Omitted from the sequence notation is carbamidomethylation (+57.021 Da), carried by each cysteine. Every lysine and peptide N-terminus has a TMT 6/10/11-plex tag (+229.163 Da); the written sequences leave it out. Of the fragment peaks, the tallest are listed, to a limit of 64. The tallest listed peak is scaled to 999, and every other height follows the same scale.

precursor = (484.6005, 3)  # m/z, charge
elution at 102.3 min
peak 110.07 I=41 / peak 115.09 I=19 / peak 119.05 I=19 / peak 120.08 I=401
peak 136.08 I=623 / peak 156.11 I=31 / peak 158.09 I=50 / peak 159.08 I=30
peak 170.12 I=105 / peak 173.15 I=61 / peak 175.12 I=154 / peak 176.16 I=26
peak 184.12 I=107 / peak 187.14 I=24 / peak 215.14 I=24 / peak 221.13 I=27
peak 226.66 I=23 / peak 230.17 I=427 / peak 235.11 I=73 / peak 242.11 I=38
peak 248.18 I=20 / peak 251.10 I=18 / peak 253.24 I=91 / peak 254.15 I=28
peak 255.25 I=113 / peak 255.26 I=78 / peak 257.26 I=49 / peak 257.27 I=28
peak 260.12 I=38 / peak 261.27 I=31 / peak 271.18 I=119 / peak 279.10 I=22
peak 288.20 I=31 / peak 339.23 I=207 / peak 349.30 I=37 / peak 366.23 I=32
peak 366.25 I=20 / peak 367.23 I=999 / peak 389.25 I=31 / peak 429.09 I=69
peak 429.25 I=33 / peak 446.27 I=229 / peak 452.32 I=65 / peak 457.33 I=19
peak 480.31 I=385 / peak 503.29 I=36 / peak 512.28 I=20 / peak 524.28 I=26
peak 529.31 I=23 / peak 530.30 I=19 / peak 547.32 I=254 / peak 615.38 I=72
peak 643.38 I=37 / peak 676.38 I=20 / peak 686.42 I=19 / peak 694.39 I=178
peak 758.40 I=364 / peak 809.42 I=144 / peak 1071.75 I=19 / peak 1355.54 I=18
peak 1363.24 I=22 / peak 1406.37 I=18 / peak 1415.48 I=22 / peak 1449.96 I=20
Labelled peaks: 175.12: y1+ +R, 288.20: y2+ +L, 389.25: y3+ +T, 446.27: y4+ +G, 547.32: y5+ +T, 694.39: y6+ +F, 809.42: y7+ +D, 367.23: b1+ +H, 184.12: b1++, 480.31: b2+ +L, 643.38: b3+ +Y, 758.40: b4+ +D, 158.09: y1-NH3+, 271.18: y2-NH3+, 429.25: y4-NH3+, 529.31: y5-H2O+, 530.30: y5-NH3+, 676.38: y6-H2O+, 339.23: a1+, 452.32: a2+, 615.38: a3+, 159.08: internal TG, 187.14: internal TL-CO, 215.14: internal TL, 242.11: internal TGT-H2O, 251.10: internal YD-CO, 260.12: internal TGT, 279.10: internal YD, 110.07: imm. H, 120.08: imm. F, 136.08: imm. Y, 230.17: intact tag
Candidate sequences:
  HLYDFTGTLR (almost certain)
Precursor mass error: +1.7 ppm
Matched intensity: 81%
Bond coverage: 9 of 9
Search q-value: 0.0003
Protein match: Phospholipid-transporting ATPase (A0A3Q2GEP9)
Order taken from the database: none

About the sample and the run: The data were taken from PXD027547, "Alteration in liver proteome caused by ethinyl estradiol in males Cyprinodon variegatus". The biological source of the sample is Cyprinodon variegatus. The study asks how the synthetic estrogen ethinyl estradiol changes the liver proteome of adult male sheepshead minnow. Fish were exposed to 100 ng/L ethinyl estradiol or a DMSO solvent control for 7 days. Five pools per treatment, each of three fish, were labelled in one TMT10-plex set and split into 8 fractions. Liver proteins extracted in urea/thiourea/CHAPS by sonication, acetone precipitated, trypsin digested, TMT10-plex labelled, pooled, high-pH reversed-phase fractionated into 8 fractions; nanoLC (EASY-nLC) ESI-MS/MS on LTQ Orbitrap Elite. Conditions of this sample: run type: fraction series; material: liver; sex: male; TMT mix: 5 ethinyl estradiol 100 ng/L pools and 5 solvent control (DMSO) pools; time: 7 days exposure. Protease for the digest: trypsin. Instrument = LTQ Orbitrap Elite.